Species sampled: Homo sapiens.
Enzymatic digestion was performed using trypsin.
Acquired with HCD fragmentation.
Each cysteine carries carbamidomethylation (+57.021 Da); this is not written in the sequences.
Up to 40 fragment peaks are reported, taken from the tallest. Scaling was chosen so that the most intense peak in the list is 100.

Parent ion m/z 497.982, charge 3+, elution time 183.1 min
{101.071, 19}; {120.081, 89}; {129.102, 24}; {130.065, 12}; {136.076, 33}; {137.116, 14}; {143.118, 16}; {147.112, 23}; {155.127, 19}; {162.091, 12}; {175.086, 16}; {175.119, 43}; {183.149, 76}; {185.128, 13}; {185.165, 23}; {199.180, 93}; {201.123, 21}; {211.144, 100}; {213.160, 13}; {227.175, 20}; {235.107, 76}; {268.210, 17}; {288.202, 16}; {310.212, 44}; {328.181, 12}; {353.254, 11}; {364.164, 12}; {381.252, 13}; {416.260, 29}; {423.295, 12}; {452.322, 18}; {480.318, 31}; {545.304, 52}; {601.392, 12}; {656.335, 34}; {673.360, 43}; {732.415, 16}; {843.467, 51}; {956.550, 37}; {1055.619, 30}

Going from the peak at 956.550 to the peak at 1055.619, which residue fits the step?
It works out to 99.069, which fits valine (V) (residue mass 99.068).

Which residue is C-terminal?
It is arginine (R).

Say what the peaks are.
101.07: imm. Q
175.12: y1
199.18: a2
227.18: b2
288.20: y2
310.21: int(PLV)
328.18: y5-H2O^2
416.26: y3
423.30: int(IPLV)
480.32: int(PLVLG)
545.30: y4
656.34: y5-NH3
673.36: y5
843.47: y7
956.55: y8
1055.62: y9

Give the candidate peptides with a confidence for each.
LIPLVLGLQEQLR
Confidence: 99%

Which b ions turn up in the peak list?
b2.

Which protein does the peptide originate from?
Importin-13 (IPO13, O94829), residues 282 to 294.